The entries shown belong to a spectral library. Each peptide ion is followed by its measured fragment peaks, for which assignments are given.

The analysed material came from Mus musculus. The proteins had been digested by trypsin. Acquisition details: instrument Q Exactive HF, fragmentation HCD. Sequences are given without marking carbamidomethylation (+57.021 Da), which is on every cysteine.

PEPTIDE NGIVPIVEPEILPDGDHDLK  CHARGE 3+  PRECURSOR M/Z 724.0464
120.080 13
129.102 15 y1-H2O
130.086 7 y1-NH3
136.075 15
143.117 17 GI-CO internal
144.076 8 a2
147.112 16 y1
149.044 10
158.044 5
167.055 6
171.112 21 GI internal
172.071 59 b2
183.148 40 PI-CO internal
185.164 8
197.128 8 VP internal
210.024 14
211.143 43 PI internal
227.101 13 EP internal
229.117 8 VE internal
240.133 8
245.075 6
257.159 13 a3
260.196 6 y2
261.971 6
268.128 7 b3-NH3
281.050 11
285.154 100 b3
299.060 28
310.211 28 IVP internal
340.185 14 PEI internal
355.069 11
359.027 12
384.223 9 b4
411.260 8
415.034 11
429.088 5
439.253 29 PIVE internal
448.707 8 y8++
512.280 10 y4
538.322 6
564.196 9
637.221 11 PDGDHD internal
647.355 5
674.840 9 y12++
684.330 11 y6
703.877 7
707.366 6
711.283 6
715.235 10
750.304 8
763.481 7
779.949 9
878.399 7 y8-H2O
893.962 7 y16++
896.407 53 y8
918.417 8
972.013 8
981.374 6
1009.490 15 y9
1122.581 6 y10
1203.540 5
1348.668 49 y12
1477.703 7 y13
1576.780 7 y14
Reliability: 99%